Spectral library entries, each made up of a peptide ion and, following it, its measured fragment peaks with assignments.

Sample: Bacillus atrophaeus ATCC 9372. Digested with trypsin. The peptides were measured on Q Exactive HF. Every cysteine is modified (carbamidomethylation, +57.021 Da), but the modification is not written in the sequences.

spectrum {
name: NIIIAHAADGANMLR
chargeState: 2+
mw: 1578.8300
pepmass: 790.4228
[109.4348] 9.8
[110.0712] 14.0 <imm H>
[129.1013] 18.0
[137.6270] 11.3
[175.1181] 14.9 <y(1)>
[199.1802] 11.1
[200.1382] 69.6 <a(2)>
[209.1034] 15.3 <internal-AH>
[228.1335] 100.0 <b(2)>
[254.1933] 11.7
[260.0406] 19.2
[341.2166] 88.3 <b(3)>
[368.7656] 10.2
[454.3008] 21.0 <b(4)>
[525.3344] 14.0 <b(5)>
[526.5848] 10.7
[528.2538] 44.9 <y(10)++>
[563.7682] 12.3 <y(11)++>
[620.3156] 20.4 <y(12)++>
[661.3456] 60.8 <y(6)>
[662.3571] 14.1
[676.8553] 22.6 <y(13)++>
[733.4265] 15.2 <b(7)>
[776.3636] 16.0 <y(7)>
[847.4124] 53.3 <y(8)>
[918.4445] 71.8 <y(9)>
[1055.5027] 76.5 <y(10)>
[1126.5341] 82.7 <y(11)>
[1239.6399] 56.6
[1240.6079] 26.1
[1352.7068] 17.3 <y(13)>
[1378.0082] 11.6
}
Confidence: very strong

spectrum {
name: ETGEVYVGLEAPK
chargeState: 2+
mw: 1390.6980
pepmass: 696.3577
[102.0552] 24.0 <a(1)>
[120.0809] 27.6
[129.1020] 30.8 <y(1)-H2O>
[136.0755] 14.2 <imm Y>
[140.0700] 11.1
[147.1122] 13.7 <y(1)>
[158.0809] 6.8
[159.0761] 10.8 <internal-TG>
[185.0915] 19.6
[187.0712] 76.1 <internal-GE>
[195.0756] 11.9
[203.1023] 18.2 <a(2)>
[213.0865] 18.5 <b(2)-H2O>
[226.1542] 9.9 <y(2)-H2O>
[229.1176] 7.5 <internal-EV>
[231.0965] 19.4 <b(2)>
[240.1343] 9.8
[244.1657] 58.2 <y(2)>
[270.1082] 8.6 <b(3)-H2O>
[286.1388] 19.1 <internal-GEV>
[288.1178] 17.6 <b(3)>
[315.2014] 24.8 <y(3)>
[371.1532] 12.8
[399.1495] 52.1 <b(4)-H2O>
[417.1616] 10.0 <b(4)>
[442.2775] 11.0
[444.2439] 15.3 <y(4)>
[452.2116] 9.3
[470.2268] 14.3
[480.2072] 7.3
[498.2181] 23.4 <b(5)-H2O>
[557.3254] 8.3 <y(5)>
[614.3512] 71.0 <y(6)>
[633.3207] 9.6
[713.4176] 49.1 <y(7)>
[760.3830] 28.1
[831.4127] 8.7
[876.4807] 100.0 <y(8)>
[975.5511] 43.8 <y(9)>
[1161.6207] 24.5 <y(11)>
}
Confidence: very strong

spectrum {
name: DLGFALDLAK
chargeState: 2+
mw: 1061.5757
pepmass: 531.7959
[84.0810] 3.0 <imm K-NH3>
[86.0968] 21.1 <imm L/I>
[88.0398] 2.4 <a(1)>
[120.0808] 12.2 <imm F>
[129.1022] 5.4 <y(1)-H2O>
[130.0651] 2.7
[130.0861] 2.0 <y(1)-NH3>
[136.0757] 1.8
[141.1016] 2.5
[147.1127] 4.9 <y(1)>
[156.1015] 2.3
[175.1188] 1.8
[177.1017] 5.3 <internal-GF-CO>
[183.1121] 5.0
[201.1230] 100.0 <a(2)>
[205.0964] 3.5 <internal-GF>
[218.1492] 6.1 <y(2)>
[229.1178] 21.4 <b(2)>
[276.1346] 4.8 <internal-GFA>
[286.1391] 11.7 <b(3)>
[300.1546] 5.7 <internal-ALD>
[331.2328] 7.6 <y(3)>
[342.2016] 2.0 <internal-LDL>
[371.1914] 2.1
[389.2225] 1.9
[391.1597] 2.2
[413.2383] 2.3 <internal-ALDL>
[446.2601] 7.1 <y(4)>
[471.6725] 1.8
[484.2770] 2.1
[486.2356] 1.9 <b(5)-H2O>
[503.1947] 4.9
[504.2463] 4.9 <b(5)>
[512.1992] 10.2
[559.3441] 7.1 <y(5)>
[575.2816] 2.3
[617.3273] 2.7 <b(6)>
[630.3807] 20.9 <y(6)>
[777.4485] 6.2 <y(7)>
[834.4705] 31.7 <y(8)>
}
Confidence: very strong

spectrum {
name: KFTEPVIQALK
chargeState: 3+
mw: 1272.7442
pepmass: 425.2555
[110.0716] 10.9
[120.0807] 21.1 <imm F>
[129.1021] 60.0 <y(1)-H2O>
[130.0863] 23.3 <y(1)-NH3>
[136.0757] 51.1
[147.1123] 41.1 <y(1)>
[155.0695] 13.1
[159.1123] 18.4
[169.1341] 17.2 <internal-PV-CO>
[173.1279] 56.1
[187.1073] 11.8
[197.1287] 10.3 <internal-PV>
[201.1230] 38.9
[242.1490] 19.3 <internal-IQ>
[244.1639] 14.4
[249.1253] 11.2 <internal-FT>
[249.1573] 9.9
[260.1961] 18.5 <y(2)>
[276.1715] 13.3 <b(2)>
[313.1860] 44.4 <internal-IQA>
[316.1486] 12.6
[331.2334] 35.8 <y(3)>
[338.1823] 19.6
[394.6704] 13.7
[422.9042] 10.1
[437.2454] 16.7
[441.2776] 24.1
[442.2665] 26.5 <y(4)-NH3>
[459.2930] 33.0 <y(4)>
[488.2491] 12.4 <b(4)-H2O>
[506.2610] 72.9 <b(4)>
[524.2835] 13.4
[572.3757] 100.0 <y(5)>
[573.2820] 14.1
[603.3143] 36.6 <b(5)>
[671.4442] 14.2 <y(6)>
[702.3783] 28.1 <b(6)>
[747.3364] 21.0
[748.3505] 11.0
[975.4532] 27.4
}
Confidence: very strong